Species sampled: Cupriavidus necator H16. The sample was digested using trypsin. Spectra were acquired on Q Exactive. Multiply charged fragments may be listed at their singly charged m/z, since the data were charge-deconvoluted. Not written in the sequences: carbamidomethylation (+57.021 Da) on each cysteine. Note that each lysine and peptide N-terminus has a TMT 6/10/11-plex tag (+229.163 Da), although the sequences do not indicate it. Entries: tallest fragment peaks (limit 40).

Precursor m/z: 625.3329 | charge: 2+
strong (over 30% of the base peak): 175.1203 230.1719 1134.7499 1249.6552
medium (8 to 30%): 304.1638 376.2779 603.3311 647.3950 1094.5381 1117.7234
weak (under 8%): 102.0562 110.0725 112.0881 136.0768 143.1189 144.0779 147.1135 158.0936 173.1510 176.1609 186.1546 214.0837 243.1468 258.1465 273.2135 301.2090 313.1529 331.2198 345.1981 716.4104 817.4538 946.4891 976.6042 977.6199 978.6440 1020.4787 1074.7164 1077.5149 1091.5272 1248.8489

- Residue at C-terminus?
  Arginine, i.e. R.

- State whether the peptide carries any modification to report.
  Nope.

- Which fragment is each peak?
  y1 +R at 175.1203; y2 +E at 304.1638; b1 +T at 331.2198; b4 +GTN at 603.3311; b5 +L at 716.4104; b6 +T at 817.4538; b7 +E at 946.4891; y1-NH3 at 158.0936; parent at 1249.6552; E immonium at 102.0562; R-NH3 immonium at 112.0881; tag ion at 230.1719

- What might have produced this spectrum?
  TGTNLTEER
Chance of being right: 99%

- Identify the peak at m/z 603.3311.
  For m/z 603.3311, the assignment is b4: the first 4 residues (TGTN), charge 1+.

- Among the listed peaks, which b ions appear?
  b1, b4, b5, b6 and b7.